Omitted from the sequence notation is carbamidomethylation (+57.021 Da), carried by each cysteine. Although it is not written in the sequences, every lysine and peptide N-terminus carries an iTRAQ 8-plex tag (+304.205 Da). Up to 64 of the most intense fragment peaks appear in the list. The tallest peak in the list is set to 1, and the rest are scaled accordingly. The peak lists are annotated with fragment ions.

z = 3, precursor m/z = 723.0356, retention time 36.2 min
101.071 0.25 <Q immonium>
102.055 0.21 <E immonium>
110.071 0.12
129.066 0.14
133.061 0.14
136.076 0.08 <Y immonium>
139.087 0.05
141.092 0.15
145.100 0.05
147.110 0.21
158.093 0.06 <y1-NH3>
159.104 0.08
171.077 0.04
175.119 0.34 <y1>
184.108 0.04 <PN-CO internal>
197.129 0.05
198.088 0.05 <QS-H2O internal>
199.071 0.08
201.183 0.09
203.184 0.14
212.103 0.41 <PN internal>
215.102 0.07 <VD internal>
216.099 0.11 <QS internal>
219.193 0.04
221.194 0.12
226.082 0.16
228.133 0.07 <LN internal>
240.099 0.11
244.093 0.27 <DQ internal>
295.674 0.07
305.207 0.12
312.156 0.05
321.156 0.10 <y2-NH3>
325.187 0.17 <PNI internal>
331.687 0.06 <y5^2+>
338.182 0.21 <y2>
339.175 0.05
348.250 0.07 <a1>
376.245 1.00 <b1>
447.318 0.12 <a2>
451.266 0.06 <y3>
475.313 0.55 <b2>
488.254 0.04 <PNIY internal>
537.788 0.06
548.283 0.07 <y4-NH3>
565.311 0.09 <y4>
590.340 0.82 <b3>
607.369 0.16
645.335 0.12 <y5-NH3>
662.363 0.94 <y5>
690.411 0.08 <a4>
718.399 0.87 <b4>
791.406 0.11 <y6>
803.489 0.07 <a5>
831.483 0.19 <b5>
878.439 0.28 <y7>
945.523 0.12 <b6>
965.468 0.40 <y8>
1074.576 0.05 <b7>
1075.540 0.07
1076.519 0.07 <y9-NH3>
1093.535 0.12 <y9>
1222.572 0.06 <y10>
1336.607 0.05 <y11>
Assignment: AVDQLNEQSSEPNIYR (99%)
Calculated mass: 2166.0860 Da
Precursor mass error: -0.5 ppm
Matched intensity: 79%
Precursor neutral mass: 2166.085 Da

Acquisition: The biological material was derived from Capra hircus. Sample conditions: strain: Anhui white goat; material: ovary; itraq mix: prepubertal and pubertal ovaries. The proteins were cleaved with trypsin. Instrument used: Q Exactive HF.